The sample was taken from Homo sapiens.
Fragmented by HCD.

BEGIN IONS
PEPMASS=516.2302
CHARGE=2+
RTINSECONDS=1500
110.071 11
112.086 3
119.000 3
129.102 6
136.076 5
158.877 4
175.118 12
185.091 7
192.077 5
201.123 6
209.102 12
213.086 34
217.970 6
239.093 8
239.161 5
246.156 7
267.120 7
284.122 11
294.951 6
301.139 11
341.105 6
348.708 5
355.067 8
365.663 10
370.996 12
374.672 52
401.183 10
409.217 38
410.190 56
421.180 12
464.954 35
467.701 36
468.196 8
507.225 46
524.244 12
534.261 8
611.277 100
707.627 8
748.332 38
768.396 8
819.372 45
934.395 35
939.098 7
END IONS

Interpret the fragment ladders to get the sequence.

The precursor, m/z 516.2302 with charge state 2+, has neutral mass 1030.446 Da.

y series | from C-terminus | start H2O + H+ (19.018):
y1 175.118: +156.100 = R
y2 246.156: +71.038 = A
y3 409.217: +163.061 = Y
y4 524.244: +115.027 = D
y5 611.277: +87.033 = S
y6 748.332: +137.055 = H
y7 819.372: +71.040 = A
y8 934.395: +115.023 = D
Last y -> MH+ (whole peptide): 97.06 = P

b series, read from the N-terminus, starting from a proton (1.007):
b2 213.086: +212.079 = a gap (could be D + P, in either order)
b3 284.122: +71.036 = A
b4 421.180: +137.058 = H

The match is PDAHSDYAR (calculated mass 1030.447 Da).

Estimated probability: 0.99
Assigned peaks: 175.118 = y1 | 246.156 = y2 | 409.217 = y3 | 524.244 = y4 | 611.277 = y5 | 748.332 = y6 | 374.672 = y6++ | 819.372 = y7 | 410.190 = y7++ | 934.395 = y8 | 467.701 = y8++ | 213.086 = b2 | 284.122 = b3 | 421.180 = b4 | 365.663 = y6-H2O++ | 401.183 = y7-H2O++ | 185.091 = a2 | 507.225 = prec-H2O++ | 209.102 = AH internal | 110.071 = imm H | 112.086 = imm R-NH3 | 136.076 = imm Y